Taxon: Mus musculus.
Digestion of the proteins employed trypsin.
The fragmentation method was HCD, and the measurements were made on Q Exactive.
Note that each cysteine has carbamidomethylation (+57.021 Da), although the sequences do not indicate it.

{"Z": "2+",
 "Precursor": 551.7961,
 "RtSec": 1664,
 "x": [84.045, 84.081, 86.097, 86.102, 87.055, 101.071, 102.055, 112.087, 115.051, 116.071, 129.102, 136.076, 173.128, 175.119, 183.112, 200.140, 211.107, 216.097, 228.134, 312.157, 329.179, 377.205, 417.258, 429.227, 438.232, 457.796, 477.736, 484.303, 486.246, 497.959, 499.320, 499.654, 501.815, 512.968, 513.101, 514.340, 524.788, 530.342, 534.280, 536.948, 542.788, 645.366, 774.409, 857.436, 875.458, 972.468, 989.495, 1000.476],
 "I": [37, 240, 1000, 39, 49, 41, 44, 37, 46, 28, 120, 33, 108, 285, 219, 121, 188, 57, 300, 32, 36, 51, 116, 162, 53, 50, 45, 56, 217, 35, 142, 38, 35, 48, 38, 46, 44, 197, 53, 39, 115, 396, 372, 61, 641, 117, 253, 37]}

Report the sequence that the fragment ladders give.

Since the precursor at m/z 551.7961 has charge 2+, its neutral mass is 1101.578 Da.

From the C-terminus, the y series, with water plus one proton (19.018) as its origin:
y1 175.119: +156.101 = R
y ion 417.258: +242.139 = a gap that could be E + L/I, or K + N
y ion 530.342: +113.084 = L/I
y ion 645.366: +115.024 = D
y ion 774.409: +129.043 = E
y ion 875.458: +101.049 = T
y ion 989.495: +114.037 = N
From the final y ion to the whole peptide (MH+): 113.09 = L/I

For the b series, read from the N-terminus and start from a proton (1.007):
b2 228.134: +227.127 = a gap that could be A + R, or L/I + N, or Q + V
b3 329.179: +101.045 = T

From these steps alone: LNTEDL<242.139>R. Mass does not tell L from I, so L stands for either.

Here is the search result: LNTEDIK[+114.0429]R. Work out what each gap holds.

The gap of 242.139 is K[+114.0429], calculated 242.138.
Calculated mass 1101.578 Da; observed 1101.578 Da.

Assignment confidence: almost certain, 99%
Peak annotations: 86.097 (imm L/I) | 875.458 (y6) | 645.366 (y4) | 774.409 (y5) | 228.134 (b2) | 175.119 (y1) | 989.495 (y7) | 486.246 (y7-H2O^2) | 530.342 (y3) | 211.107 (b2-NH3) | 429.227 (y6-H2O^2) | 200.140 (a2) | 972.468 (y7-NH3) | 417.258 (y2) | 542.788 (p-H2O^2) | 216.097 (int. NT) | 438.232 (y6^2) | 87.055 (imm N) | 102.055 (imm E) | 112.087 (imm R-NH3) | 84.045 (imm E-H2O) | 329.179 (b3) | 312.157 (b3-NH3)